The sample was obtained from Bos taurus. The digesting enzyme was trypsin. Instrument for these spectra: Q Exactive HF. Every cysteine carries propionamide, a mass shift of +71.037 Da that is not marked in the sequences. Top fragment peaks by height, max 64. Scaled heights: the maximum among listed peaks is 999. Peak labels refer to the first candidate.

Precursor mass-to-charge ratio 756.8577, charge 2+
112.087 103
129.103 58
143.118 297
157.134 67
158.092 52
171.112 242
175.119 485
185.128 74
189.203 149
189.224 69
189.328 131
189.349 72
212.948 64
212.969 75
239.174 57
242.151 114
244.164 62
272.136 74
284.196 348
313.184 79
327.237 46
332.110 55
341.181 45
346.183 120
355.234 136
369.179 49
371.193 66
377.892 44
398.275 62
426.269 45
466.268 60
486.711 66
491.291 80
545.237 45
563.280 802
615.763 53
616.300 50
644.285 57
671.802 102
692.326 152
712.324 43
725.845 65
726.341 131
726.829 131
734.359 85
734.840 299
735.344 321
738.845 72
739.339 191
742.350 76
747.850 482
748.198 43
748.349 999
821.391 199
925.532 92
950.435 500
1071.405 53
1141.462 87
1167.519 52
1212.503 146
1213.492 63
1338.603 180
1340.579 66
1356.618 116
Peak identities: 175.119 -> y1 +R | 346.183 -> y3 +GN | 734.359 -> y7 | 821.391 -> y8 +S | 950.435 -> y9 +E | 671.802 -> y13²⁺ | 171.112 -> b2 +GI | 284.196 -> b3 +L | 355.234 -> b4 +A | 426.269 -> b5 +A | 563.280 -> b6 +D(+21.98) | 692.326 -> b7 +E | 1338.603 -> b14 | 158.092 -> y1-NH3 | 272.136 -> y2-NH3 | 1141.462 -> y11-NH3 | 143.118 -> a2 | 327.237 -> a4 | 398.275 -> a5 | 747.850 -> parent-H2O²⁺ | 748.349 -> parent-NH3²⁺ | 157.134 -> LA-CO internal | 185.128 -> LA internal | 112.087 -> imm(R-NH3)
Proposed peptides:
1. GILAADESVGTMGNR and a sodium ion in place of a proton (+21.982 Da), position not fixed by the fragments (prob. 0.90)
From protein: Fructose-bisphosphate aldolase B (ALDOB, Q3T0S5); Neutral mass: 1511.701 Da